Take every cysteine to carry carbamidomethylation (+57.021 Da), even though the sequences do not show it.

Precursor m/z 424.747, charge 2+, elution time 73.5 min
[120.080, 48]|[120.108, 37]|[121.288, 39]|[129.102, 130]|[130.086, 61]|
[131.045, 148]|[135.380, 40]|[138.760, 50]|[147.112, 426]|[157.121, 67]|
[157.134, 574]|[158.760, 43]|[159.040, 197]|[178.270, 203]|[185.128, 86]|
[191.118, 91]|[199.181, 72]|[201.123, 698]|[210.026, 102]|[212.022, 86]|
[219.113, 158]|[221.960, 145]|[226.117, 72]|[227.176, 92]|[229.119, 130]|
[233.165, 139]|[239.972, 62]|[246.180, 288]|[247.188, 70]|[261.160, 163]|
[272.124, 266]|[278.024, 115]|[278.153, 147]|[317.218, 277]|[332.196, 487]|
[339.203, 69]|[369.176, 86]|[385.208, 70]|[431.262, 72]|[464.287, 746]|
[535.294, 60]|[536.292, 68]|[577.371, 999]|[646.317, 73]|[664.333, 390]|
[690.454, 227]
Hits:
- [Carbamyl]-DIIFAVK (90%)
Mods: carbamylation on the N-terminus
Molecular formula: C40H65N9O11
Theoretical neutral mass: 847.4804 Da
Explained intensity: 59%
Backbone bonds with an ion: 6 of 6
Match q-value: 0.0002
Fragment annotation:
147.112: y1
246.180: y2
317.218: y3
464.287: y4
577.371: y5
690.454: y6
159.040: b1
272.124: b2
385.208: b3
129.102: y1-H2O
130.086: y1-NH3
131.045: a1
191.118: internal-FA-CO
199.181: internal-II-CO
219.113: internal-FA
227.176: internal-II
233.165: internal-IF-CO
261.160: internal-IF
332.196: internal-IFA
431.262: internal-IFAV
120.080: immonium F

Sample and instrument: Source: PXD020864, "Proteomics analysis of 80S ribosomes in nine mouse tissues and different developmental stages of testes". The material is from Mus musculus. The sample: material: kidney; time: adult; extract: 80S ribosome (monosome) proteins. Proteolytic enzyme: trypsin. Which instrument and fragmentation? Orbitrap Fusion Lumos and HCD.